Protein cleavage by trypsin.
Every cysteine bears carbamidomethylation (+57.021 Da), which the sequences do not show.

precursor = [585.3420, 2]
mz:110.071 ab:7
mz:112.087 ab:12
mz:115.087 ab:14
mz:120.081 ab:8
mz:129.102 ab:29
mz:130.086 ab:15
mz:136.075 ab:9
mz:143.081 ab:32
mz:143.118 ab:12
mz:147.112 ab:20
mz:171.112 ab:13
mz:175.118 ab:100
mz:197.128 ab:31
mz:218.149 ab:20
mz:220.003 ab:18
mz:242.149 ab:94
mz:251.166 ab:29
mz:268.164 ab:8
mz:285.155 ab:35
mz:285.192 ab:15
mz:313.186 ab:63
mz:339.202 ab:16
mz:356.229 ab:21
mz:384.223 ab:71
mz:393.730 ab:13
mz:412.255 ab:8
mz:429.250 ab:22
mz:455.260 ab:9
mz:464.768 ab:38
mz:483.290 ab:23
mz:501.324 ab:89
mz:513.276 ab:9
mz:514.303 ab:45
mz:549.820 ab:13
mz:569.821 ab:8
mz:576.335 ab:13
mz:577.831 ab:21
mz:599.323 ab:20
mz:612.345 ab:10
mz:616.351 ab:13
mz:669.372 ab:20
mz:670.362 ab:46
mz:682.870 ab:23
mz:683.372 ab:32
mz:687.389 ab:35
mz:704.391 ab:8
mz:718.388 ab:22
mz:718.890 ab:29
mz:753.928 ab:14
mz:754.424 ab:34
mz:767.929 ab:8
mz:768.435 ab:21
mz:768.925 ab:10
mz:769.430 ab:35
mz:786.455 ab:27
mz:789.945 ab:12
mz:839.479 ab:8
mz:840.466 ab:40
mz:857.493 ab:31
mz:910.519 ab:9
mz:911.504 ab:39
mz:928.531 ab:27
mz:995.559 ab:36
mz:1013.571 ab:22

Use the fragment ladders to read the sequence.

Taking the precursor at m/z 585.3420 with its charge of 2+, we get a neutral mass of 1168.669 Da.

y ladder, read from the C-terminal end, beginning with water plus a proton (19.018):
y1 175.118: +156.100 = R
y? 501.324: +326.206 = a gap, left open
y? 616.351: +115.027 = D
y? 687.389: +71.038 = A
y? 786.455: +99.066 = V
y? 857.493: +71.038 = A
y? 928.531: +71.038 = A
Subtract the last y ion from the whole peptide (MH+): 241.15 = possibly L/I + Q

b ions read from the N-terminal end; the starting point is a proton (1.007):
b2 143.081: +142.074 = tentatively A + A
b3 242.149: +99.068 = V
b4 313.186: +71.037 = A
b5 384.223: +71.037 = A
b6 483.290: +99.067 = V
b? 995.559: +512.269 = a gap, left open
From: last b ion; to: whole peptide (MH+ - H2O); difference: 156.11 = R

Reading, N- to C-terminus: [gap 142.074]VAAVAD[gap 326.206]R (unresolved stretches are given as masses).

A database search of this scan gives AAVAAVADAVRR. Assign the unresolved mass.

- AA: calculated 142.074, observed 142.074
- AVR: calculated 326.207, observed 326.206
Peptide mass: 1168.668 Da (calculated).

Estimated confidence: 99%
What each peak is: 112.087 immonium R-NH3, 115.087 a2, 143.081 b2, 143.118 AV-CO internal, 171.112 AV internal, 175.118 y1, 242.149 b3, 285.192 a4, 313.186 b4, 356.229 a5, 384.223 b5, 393.730 y7(2+), 429.250 y8(2+), 464.768 y9(2+), 483.290 b6, 501.324 y4, 514.303 y10(2+), 549.820 y11(2+), 576.335 precursor-H2O(2+), 599.323 y5-NH3, 616.351 y5, 669.372 y6-H2O, 670.362 y6-NH3, 687.389 y6, 769.430 y7-NH3, 786.455 y7, 839.479 y8-H2O, 840.466 y8-NH3, 857.493 y8, 910.519 y9-H2O, 911.504 y9-NH3, 928.531 y9, 995.559 b11